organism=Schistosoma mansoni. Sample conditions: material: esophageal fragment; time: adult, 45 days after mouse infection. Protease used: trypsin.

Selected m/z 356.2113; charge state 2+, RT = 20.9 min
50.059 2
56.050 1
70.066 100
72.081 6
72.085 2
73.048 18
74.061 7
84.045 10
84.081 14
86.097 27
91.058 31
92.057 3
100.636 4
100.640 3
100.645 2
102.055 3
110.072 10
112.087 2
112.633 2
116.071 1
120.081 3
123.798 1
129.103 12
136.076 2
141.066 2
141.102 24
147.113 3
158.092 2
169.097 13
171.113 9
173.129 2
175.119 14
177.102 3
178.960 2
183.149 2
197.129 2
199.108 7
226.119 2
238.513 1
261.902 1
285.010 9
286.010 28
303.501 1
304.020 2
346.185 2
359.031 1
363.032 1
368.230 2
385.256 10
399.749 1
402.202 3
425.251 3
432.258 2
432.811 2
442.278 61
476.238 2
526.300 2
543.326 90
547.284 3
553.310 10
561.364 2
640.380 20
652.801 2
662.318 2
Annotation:
mz,ion
175.119,y1 +R
385.256,y3 +PI
442.278,y4 +G
543.326,y5 +T
640.380,y6 +P
169.097,b2 +AP
158.092,y1-NH3
368.230,y3-NH3
425.251,y4-NH3
526.300,y5-NH3
141.102,a2
171.113,int. PT-CO
199.108,int. PT
70.066,immonium P
74.061,immonium T
86.097,immonium L/I
112.087,immonium R-NH3
Best match: APTGPIR
Match confidence: very strong, 99%
Error: +0.7 ppm | Backbone bonds with an ion: 5 of 6 | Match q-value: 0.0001 | Order taken from the database: P5-I6